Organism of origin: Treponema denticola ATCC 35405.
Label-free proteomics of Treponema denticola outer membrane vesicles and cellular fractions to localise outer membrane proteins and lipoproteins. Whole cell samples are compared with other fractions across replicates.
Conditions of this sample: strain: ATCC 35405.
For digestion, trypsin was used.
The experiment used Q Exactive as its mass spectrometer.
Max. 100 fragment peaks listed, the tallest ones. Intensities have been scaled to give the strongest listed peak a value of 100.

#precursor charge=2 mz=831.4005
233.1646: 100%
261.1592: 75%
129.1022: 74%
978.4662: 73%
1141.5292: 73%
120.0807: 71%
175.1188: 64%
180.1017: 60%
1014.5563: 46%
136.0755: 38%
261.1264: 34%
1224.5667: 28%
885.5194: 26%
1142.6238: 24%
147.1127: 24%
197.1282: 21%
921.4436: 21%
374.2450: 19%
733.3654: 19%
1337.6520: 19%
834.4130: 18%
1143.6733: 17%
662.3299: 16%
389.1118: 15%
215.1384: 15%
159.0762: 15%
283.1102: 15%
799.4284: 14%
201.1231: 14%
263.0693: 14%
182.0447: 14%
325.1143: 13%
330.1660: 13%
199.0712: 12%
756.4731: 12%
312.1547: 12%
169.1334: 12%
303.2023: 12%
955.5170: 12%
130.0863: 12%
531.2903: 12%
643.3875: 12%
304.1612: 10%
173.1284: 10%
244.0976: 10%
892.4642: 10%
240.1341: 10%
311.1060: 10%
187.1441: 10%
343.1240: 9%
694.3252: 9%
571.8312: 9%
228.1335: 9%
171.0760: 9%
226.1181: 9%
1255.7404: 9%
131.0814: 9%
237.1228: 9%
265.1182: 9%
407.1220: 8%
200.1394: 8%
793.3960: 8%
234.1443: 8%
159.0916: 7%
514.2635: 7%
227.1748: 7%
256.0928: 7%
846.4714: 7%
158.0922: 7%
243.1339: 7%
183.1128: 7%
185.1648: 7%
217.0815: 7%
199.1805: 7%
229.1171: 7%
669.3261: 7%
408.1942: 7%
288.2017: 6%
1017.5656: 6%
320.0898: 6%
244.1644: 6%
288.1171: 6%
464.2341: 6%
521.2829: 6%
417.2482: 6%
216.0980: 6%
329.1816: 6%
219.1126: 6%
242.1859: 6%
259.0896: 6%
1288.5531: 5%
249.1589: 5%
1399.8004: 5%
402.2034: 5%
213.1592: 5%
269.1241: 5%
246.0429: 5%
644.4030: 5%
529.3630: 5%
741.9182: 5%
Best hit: FILM(ox)YGSTAMNIER (0.90)
Mods: oxidation on M4
Molecular formula: C73H116N18O22S2
Error: -5.3 ppm
Intensity explained: 42%
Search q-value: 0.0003
Source protein: Pyruvate, phosphate dikinase (ppdK, Q73MK7)
Taxon: Treponema denticola
Precursor neutral mass: 1660.786 Da
Residues the ladder does not order: F1-I2
Peak annotations:
ion	m/z
imm F	120.0807
imm Y	136.0755
y1-NH3	158.0922
y1	175.1188
a2	233.1646
b2	261.1592
y2	304.1612
b3	374.2450
y3	417.2482
y4-NH3	514.2635
b4	521.2829
y4	531.2903
y5	662.3299
y6	733.3654
y7	834.4130
y8	921.4436
y9	978.4662
y10	1141.5292
y11-CH4SO	1224.5667
y11	1288.5531
y12-CH4SO	1337.6520